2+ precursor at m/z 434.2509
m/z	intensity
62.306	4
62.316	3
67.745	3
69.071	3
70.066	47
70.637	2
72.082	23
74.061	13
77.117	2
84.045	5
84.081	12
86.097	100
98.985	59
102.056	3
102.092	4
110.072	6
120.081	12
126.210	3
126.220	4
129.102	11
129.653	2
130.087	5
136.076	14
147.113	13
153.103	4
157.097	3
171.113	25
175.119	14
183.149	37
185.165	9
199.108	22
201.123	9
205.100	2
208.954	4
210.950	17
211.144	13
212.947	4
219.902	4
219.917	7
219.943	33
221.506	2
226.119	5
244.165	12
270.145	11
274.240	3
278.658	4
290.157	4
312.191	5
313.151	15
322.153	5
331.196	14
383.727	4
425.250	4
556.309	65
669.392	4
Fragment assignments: y1+ (147.113), y2+ (244.165), y3+ (331.196), y5+ (556.309), y5++ (278.658), y6+ (669.392), y7++ (383.727), b2+ (199.108), b3+ (312.191), y1-H2O+ (129.102), y1-NH3+ (130.087), y5-NH3++ (270.145), a1+ (74.061), a2+ (171.113), PI-CO internal (183.149), PI internal (211.144), PQ internal (226.119), PQS internal (313.151), imm. P (70.066), imm. Q-NH3 (84.045), imm. K-NH3 (84.081), imm. L/I (86.097)
Possible sequences:
1. TPIPQSPK (confidence 99%)
Formula: C39H66N10O12 | Bonds covered: 6 of 7 | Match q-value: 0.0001 | From protein: MIP25881p (Dmel\CG6280, A1Z9H0) | Residues: 931-938 | Taxon: Drosophila melanogaster | Neutral mass: 866.487 Da | Residues the ladder does not order: P4-Q5

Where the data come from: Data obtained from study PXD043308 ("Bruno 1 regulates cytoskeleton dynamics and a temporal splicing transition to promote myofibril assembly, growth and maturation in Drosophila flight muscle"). Species sampled: Drosophila melanogaster. Proteins were digested with trypsin. Instrument and fragmentation method: Q Exactive HF, HCD.